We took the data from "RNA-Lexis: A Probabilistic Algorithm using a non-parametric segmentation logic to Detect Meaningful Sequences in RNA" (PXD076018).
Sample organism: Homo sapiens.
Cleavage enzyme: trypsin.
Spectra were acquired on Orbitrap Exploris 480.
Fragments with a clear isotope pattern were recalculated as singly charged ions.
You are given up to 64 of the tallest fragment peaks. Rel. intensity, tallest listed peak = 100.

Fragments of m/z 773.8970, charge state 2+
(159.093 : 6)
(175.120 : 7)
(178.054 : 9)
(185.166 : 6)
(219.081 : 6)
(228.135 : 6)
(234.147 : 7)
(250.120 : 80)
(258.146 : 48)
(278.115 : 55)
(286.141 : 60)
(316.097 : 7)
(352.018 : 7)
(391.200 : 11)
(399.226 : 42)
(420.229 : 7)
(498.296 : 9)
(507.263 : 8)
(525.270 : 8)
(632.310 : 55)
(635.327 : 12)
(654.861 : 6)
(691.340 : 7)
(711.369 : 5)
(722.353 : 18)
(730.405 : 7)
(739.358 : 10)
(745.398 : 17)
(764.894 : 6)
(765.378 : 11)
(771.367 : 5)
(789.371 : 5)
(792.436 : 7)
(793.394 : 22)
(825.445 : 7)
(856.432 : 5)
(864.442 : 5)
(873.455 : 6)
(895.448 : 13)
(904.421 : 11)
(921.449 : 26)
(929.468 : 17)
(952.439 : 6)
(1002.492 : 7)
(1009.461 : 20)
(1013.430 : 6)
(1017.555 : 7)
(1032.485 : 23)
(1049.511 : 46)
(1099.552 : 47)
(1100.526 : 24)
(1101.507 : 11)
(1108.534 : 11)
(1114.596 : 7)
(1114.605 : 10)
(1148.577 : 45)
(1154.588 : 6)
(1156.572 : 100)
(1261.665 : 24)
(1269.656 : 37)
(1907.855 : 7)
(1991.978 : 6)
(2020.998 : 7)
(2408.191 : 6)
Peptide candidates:
1. (+57.02)-DLLVQQASQC(+57.02)LSK - uncertain
2. D(+57.02)LLVQQASQC(+57.02)LSK - outside chance
Ions assigned (first sequence):
y2 234.147
a2 258.146
b2 286.141
b3 399.226
b4 498.296
y4 507.263
y5 635.327
y6 722.353
prec-H2O^2 764.894
y7 793.394
b7 825.445
b8-NH3 895.448
y8-NH3 904.421
y8 921.449
y9-NH3 1032.485
y9 1049.511
y10 1148.577
y11 1261.665